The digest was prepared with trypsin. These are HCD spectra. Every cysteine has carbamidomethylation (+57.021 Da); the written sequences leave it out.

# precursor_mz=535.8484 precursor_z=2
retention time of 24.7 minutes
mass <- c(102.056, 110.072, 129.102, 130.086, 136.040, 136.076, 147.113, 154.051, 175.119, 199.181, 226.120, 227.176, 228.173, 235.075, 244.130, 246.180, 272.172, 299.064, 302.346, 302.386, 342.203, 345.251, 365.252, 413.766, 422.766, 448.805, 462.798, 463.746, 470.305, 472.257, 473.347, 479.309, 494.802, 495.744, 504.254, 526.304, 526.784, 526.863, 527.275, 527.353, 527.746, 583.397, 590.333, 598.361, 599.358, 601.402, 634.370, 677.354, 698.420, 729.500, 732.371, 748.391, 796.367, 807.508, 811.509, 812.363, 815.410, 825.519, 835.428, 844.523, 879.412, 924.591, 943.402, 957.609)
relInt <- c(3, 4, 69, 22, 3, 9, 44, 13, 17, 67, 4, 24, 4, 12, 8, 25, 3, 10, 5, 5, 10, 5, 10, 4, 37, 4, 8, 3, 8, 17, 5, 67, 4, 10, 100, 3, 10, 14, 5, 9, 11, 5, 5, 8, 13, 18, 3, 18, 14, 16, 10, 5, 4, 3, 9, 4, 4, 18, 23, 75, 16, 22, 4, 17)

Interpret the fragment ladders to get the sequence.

A precursor at m/z 535.8484 with charge 2+ means a neutral mass of 1069.682 Da.

y series, read from the C-terminus, beginning at water plus a proton (19.018):
y1 147.113: +128.095 = K
y2 246.180: +99.067 = V
y3 345.251: +99.071 = V
y4 473.347: +128.096 = K
y5 601.402: +128.055 = Q
y6 729.500: +128.098 = K
y7 844.523: +115.023 = D
y8 957.609: +113.086 = L/I
From: last y ion; to: whole peptide (MH+); difference: 113.08 = L/I

b ladder (N-terminus first), start = proton (1.007):
b2 227.176: +226.169 = a gap consistent with L/I + L/I
b3 342.203: +115.027 = D
b5 598.361: +256.158 = possibly K + Q (order not shown)
b7 825.519: +227.158 = possibly A + R, or K + V (order not shown)
b8 924.591: +99.072 = V
Between the last b ion and the whole peptide (MH+ - H2O): 128.09 = K

The matching peptide is ILDKQKVVK; 1069.686 Da is its calculated mass. Note that the steps do not separate L from I.

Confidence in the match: high, 99%
Identified fragments: {"147.11": "y1", "246.18": "y2", "345.25": "y3", "473.35": "y4", "601.40": "y5", "729.50": "y6", "365.25": "y6 2+", "844.52": "y7", "422.77": "y7 2+", "957.61": "y8", "479.31": "y8 2+", "227.18": "b2", "342.20": "b3", "598.36": "b5", "825.52": "b7", "924.59": "b8", "462.80": "b8 2+", "129.10": "y1-H2O", "130.09": "y1-NH3", "413.77": "y7-H2O 2+", "807.51": "b7-H2O", "199.18": "a2", "244.13": "int. DK"}